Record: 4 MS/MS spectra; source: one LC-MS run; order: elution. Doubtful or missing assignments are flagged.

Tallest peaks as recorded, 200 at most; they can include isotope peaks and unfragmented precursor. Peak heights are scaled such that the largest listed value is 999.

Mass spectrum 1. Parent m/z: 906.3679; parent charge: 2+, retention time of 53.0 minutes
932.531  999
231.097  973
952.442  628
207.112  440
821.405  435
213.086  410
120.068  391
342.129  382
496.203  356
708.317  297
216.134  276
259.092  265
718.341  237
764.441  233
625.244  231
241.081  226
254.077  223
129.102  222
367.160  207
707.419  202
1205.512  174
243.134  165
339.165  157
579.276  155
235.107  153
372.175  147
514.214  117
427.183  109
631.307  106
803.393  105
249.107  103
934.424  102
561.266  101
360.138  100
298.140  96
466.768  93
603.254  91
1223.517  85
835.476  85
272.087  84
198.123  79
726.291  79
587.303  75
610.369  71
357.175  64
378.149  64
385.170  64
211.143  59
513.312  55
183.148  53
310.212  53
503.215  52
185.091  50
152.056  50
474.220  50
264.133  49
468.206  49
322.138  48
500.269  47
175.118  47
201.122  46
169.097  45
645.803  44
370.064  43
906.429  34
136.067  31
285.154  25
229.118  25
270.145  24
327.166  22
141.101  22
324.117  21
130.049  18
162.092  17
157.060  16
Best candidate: SFSKEELMSS[Phospho]DLEET
Conf.: 0.70
Lower-ranked matches: SFSKEELMS[Phospho]SDLEET [0.30]
Protein's organism: Homo sapiens
Marked peaks for the first candidate: {"207.112": "a2", "231.097": "y2-18", "235.107": "b2", "249.107": "y2", "322.138": "b3", "360.138": "y3-18", "370.064": "internal SS[Phospho]D", "372.175": "internal EEL", "378.149": "y3", "468.206": "b8-17^2", "474.220": "internal SKEE", "500.269": "internal KEEL", "503.215": "internal EELM", "561.266": "b5-18", "579.276": "b5", "708.317": "b6", "803.393": "b7-18", "821.405": "b7", "934.424": "b8-18", "952.442": "b8", "1223.517": "b11-98"}

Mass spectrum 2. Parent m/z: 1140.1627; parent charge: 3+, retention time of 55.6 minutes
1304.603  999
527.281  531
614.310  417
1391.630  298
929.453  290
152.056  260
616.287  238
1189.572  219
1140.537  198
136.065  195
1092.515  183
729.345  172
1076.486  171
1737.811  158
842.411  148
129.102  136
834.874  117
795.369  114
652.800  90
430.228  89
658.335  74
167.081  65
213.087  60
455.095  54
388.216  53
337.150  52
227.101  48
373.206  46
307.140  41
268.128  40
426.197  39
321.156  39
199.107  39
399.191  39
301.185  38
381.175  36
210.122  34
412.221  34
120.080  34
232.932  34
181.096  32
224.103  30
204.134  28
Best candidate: KALSEEMADTLEEGSAS[Phospho]PTSPDYSLDSPGPEK
Conf.: 0.75
Lower-ranked matches: KALSEEMADTLEEGS[Phospho]ASPTSPDYSLDSPGPEK [0.15]
Protein's organism: Homo sapiens
Marked peaks for the first candidate: {"129.102": "y1-18", "181.096": "internal PT-18", "199.107": "internal PT", "213.087": "internal PD", "227.101": "internal PE", "321.156": "b6-17^2", "373.206": "y3", "381.175": "internal PGPE", "412.221": "y4-18", "430.228": "y4", "527.281": "y5", "614.310": "y6", "652.800": "y12^2", "658.335": "b6", "729.345": "y7", "795.369": "y15^2", "842.411": "y8", "929.453": "y9", "1076.486": "b10", "1092.515": "y10", "1189.572": "b11", "1304.603": "y12", "1391.630": "y13"}

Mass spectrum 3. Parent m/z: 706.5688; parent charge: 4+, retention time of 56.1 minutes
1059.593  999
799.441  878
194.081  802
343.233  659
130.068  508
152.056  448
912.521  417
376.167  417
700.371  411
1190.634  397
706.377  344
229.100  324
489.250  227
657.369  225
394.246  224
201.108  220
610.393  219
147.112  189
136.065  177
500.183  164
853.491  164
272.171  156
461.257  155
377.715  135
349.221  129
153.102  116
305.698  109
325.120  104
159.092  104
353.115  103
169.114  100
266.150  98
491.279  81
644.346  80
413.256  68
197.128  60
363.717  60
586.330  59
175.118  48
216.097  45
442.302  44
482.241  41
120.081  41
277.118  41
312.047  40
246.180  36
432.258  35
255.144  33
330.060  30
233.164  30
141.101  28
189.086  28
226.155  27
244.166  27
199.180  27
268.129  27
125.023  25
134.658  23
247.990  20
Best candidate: KPPAPPS[Phospho]PVQSQS[Phospho]PSTNWS[Phospho]PAVPVK
Conf.: 0.45
Lower-ranked matches: KPPAPPS[Phospho]PVQSQS[Phospho]PST[Phospho]NWSPAVPVK [0.10]; KPPAPPS[Phospho]PVQSQSPS[Phospho]TNWS[Phospho]PAVPVK [0.10]; KPPAPPS[Phospho]PVQS[Phospho]QSPSTNWS[Phospho]PAVPVK [0.10]; another sequence or form [0.25]
Marked peaks for the first candidate: {"147.112": "y1", "153.102": "b3-18^2", "159.092": "W immonium", "226.155": "b2", "246.180": "y2", "266.150": "internal PPA", "305.698": "y6^2", "343.233": "y3", "377.715": "b8-98^2", "394.246": "b4", "442.302": "y4", "482.241": "y8^2", "491.279": "b10-98^2", "610.393": "y6", "657.369": "b7-98", "853.491": "b9-98"}

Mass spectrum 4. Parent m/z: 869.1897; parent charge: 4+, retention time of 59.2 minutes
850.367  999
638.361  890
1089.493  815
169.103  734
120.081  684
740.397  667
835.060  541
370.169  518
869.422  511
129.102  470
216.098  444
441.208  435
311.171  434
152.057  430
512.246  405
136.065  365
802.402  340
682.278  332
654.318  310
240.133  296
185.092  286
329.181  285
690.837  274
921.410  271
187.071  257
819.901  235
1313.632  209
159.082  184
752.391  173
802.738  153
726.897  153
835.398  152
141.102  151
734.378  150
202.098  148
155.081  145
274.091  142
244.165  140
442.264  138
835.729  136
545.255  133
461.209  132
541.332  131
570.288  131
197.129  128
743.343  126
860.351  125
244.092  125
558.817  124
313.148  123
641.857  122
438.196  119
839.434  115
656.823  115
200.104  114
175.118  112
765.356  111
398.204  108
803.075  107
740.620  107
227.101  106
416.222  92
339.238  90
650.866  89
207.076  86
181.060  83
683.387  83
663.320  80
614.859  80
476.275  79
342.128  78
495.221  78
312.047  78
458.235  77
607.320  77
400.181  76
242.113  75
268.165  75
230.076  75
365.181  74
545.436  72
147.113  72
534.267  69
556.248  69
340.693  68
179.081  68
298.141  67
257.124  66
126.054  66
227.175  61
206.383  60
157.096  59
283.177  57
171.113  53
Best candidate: SQLLVKPISADQMFVSAPVNSTAPAAPAPSSS[Phospho]PK
Conf.: 0.65
Lower-ranked matches: SQLLVKPISADQMFVSAPVNSTAPAAPAPSS[Phospho]SPK [0.10]; SQLLVKPISADQMFVSAPVNSTAPAAPAPS[Phospho]SSPK [0.10]
Protein's organism: Homo sapiens
Marked peaks for the first candidate: {"120.081": "F immonium", "129.102": "y1-18", "147.113": "y1", "157.096": "y3-98^2", "216.098": "b2", "240.133": "internal APA", "244.165": "y2", "268.165": "internal APV", "311.171": "b3-18", "329.181": "b3", "339.238": "internal KPI", "398.204": "internal PVNS", "442.264": "b4", "461.209": "y9^2", "541.332": "b5", "545.255": "y11^2", "570.288": "internal PVNSTA", "682.278": "y6", "752.391": "y8-98", "850.367": "y8", "921.410": "y9", "1089.493": "y11"}

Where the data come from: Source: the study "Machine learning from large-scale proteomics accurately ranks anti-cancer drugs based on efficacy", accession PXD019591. The specimen is from Homo sapiens. The sample was digested using trypsin. Analysis was carried out on Q Exactive Plus.